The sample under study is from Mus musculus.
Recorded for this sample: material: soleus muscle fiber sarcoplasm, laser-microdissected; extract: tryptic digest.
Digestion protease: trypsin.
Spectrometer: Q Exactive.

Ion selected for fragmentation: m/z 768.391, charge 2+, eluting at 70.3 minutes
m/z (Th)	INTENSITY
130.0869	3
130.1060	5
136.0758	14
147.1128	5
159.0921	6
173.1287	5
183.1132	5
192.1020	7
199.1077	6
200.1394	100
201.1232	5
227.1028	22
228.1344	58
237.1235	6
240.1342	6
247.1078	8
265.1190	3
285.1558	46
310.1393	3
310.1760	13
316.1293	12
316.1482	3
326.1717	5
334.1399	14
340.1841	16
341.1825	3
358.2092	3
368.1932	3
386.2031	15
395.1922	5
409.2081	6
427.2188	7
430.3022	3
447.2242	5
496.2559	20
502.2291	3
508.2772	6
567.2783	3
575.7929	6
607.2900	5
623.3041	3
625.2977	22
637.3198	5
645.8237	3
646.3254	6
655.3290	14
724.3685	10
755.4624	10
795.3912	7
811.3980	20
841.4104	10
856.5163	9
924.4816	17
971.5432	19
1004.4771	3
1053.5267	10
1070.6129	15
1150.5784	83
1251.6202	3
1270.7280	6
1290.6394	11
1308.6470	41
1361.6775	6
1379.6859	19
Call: (+57.02)-VAGTPELSVEWYK (leaning)
Neutral mass: 1534.767 Da
Assignments:
- y(1), 147.1128
- y(2), 310.1760
- y(3), 496.2559
- y(4), 625.2977
- y(5), 724.3685
- y(6), 811.3980
- y(7), 924.4816
- y(8), 1053.5267
- y(9), 1150.5784
- y(9) 2+, 575.7929
- y(10), 1251.6202
- y(11), 1308.6470
- y(12), 1379.6859
- b(2), 228.1344
- b(3), 285.1558
- b(4), 386.2031
- y(1)-NH3, 130.0869
- y(4)-H2O, 607.2900
- y(9)-NH3 2+, 567.2783
- y(11)-H2O, 1290.6394
- y(11)-H2O 2+, 645.8237
- y(12)-H2O, 1361.6775
- b(4)-H2O, 368.1932
- a(2), 200.1394
- a(4), 358.2092
- int LS-CO, 173.1287
- int LS-H2O, 183.1132
- int TP, 199.1077
- int LS, 201.1232
- int PE, 227.1028
- int EW, 316.1293
- int SVE, 316.1482
- int PEL, 340.1841
- int PELS, 427.2188
- int SVEW, 502.2291
- int PELSVE, 655.3290
- imm Y, 136.0758
- imm W, 159.0921